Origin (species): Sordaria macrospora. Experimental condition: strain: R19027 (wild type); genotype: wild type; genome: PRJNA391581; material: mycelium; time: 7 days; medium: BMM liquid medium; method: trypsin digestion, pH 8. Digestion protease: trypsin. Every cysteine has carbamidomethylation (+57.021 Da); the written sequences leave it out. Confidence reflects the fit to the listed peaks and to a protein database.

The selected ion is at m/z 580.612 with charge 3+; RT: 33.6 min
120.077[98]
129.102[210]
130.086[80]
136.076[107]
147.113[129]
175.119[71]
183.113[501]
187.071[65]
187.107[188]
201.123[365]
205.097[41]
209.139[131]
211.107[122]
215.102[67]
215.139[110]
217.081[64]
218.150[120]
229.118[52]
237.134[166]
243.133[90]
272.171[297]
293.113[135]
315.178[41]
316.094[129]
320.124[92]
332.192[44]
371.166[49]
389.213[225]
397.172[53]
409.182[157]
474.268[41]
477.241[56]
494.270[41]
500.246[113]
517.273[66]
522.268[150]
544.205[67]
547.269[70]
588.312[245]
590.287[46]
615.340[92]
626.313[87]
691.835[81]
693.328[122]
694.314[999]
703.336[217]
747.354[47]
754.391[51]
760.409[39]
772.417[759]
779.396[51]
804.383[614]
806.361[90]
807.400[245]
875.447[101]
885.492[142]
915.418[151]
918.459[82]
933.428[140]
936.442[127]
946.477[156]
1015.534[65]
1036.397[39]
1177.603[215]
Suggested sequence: HVGDLGN[Deamidated]LETDAQGNAK
Est. probability: 95%
Modifications: deamidation on N7; Molecular formula: C71H114N22O29; Theoretical neutral mass: 1738.8122 Da; Backbone bonds with an ion: 13 of 16; Protein: Superoxide dismutase [Cu-Zn] (SMACR_05035, A0A8S9A5J0); Position in protein: 81-97; Species: Sordaria macrospora
What each peak is: 694.314 [b7] | 804.383 [y8] | 201.123 [y2-NH3] | 588.312 [y6] | 807.400 [b8] | 389.213 [y4] | 703.336 [y7] | 129.102 [y1-H2O] | 237.134 [b2] | 409.182 [b4] | 915.418 [y9-H2O] | 522.268 [b5] | 933.428 [y9] | 209.139 [a2] | 147.113 [y1] | 936.442 [b9] | 218.150 [y2] | 500.246 [y5-NH3] | 215.139 [internal LE-CO] | 243.133 [internal LE] | 130.086 [y1-NH3] | 517.273 [y5] | 187.071 [internal DA] | 217.081 [internal TD] | 229.118 [internal DL] | 371.166 [internal AQGN] | 332.192 [y3] | 494.270 [a5] | 205.097 [b4++]